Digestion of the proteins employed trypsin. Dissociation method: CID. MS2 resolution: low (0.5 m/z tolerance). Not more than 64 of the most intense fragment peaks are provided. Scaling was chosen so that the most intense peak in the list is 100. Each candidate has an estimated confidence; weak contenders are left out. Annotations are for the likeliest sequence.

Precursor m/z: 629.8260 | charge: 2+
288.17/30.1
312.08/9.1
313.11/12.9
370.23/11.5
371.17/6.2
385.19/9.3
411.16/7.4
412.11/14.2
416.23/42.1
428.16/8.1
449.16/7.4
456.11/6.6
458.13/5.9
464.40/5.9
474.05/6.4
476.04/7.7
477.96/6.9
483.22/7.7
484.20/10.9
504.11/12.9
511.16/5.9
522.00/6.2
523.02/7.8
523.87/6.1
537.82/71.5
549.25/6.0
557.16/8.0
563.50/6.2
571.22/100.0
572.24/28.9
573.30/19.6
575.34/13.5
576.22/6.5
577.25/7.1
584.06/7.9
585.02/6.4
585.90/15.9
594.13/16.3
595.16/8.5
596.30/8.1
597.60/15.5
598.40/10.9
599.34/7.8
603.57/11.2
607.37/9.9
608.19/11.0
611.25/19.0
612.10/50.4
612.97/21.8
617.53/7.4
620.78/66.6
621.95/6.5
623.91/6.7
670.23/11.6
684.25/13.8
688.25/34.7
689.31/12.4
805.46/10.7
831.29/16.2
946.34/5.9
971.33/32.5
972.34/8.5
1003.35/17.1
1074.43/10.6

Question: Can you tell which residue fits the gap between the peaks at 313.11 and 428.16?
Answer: Gap of 115.05 observed, consistent with residue mass 115.03 for aspartate (D).

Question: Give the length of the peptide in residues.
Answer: The peptide has 12 residues.

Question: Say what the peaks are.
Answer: 288.17: y2 +LR, 571.22: y5 +PAD, 684.25: y6 +I, 831.29: y7 +M[Oxidation], 416.23: y7(2+), 946.34: y8 +D, 1003.35: y9 +G, 1074.43: y10 +A, 537.82: y10(2+), 313.11: b4, 428.16: b5 +D, 688.25: b7 +M[Oxidation]I, 971.33: b10 +PAD, 385.19: y3-18, 456.11: y4-18, 557.16: b6-18, 670.23: b7-18, 620.78: precursor-18(2+), 572.24: y5 13C, 689.31: b7 13C, 972.34: b10 13C

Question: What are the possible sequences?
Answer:
#1 LAAGDM[Oxidation]IPADLR (prob. 99%)

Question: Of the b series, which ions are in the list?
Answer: b4, b5, b7 and b10.